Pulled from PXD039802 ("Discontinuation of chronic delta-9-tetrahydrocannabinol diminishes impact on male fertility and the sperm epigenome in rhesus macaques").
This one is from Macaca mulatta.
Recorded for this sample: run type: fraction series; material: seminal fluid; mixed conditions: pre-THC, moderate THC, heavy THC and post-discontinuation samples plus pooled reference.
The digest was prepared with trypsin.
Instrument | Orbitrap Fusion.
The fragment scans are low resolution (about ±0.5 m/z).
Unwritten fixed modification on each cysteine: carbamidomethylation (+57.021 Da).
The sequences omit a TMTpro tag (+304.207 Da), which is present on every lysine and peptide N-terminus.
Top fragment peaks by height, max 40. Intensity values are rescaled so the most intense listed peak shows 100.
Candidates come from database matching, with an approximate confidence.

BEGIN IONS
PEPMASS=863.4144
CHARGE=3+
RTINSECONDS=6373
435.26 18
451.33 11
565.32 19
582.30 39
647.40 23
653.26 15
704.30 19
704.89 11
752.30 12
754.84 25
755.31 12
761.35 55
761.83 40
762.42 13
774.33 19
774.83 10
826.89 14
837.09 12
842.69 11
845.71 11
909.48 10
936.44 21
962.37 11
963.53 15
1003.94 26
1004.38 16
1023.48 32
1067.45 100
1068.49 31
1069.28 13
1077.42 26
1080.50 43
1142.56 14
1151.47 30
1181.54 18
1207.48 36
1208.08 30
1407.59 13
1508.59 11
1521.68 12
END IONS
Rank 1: QDVCEMPNETGPCLAFFIR
Estimated confidence: 99%
Close rivals: none close
PTMs: only the fixed ones | Monoisotopic mass: 2587.2194 Da | Mass error: +0.8 ppm | Matched intensity: 74% | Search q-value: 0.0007 | Observed mass: 2587.221 Da | Stretches of unproven order: Q1-V3, C4-E5, P7-E9, P12-L14
Explained peaks:
435.26  y3+
565.32  y4-NH3+
582.30  y4+
647.40  b3+
653.26  y5+
752.30  y13-H2O++
754.84  b10++
761.35  y13++
774.33  b11-H2O++
826.89  y14++
909.48  y7-NH3+
936.44  b5+
962.37  y16-H2O++
1003.94  b15++
1023.48  y8+
1067.45  b6+
1068.49  b6+ 13C
1077.42  b16++
1080.50  y9+
1151.47  b17++
1181.54  y10+
1207.48  b18++
1407.59  b9+
1508.59  b10+
1521.68  y13+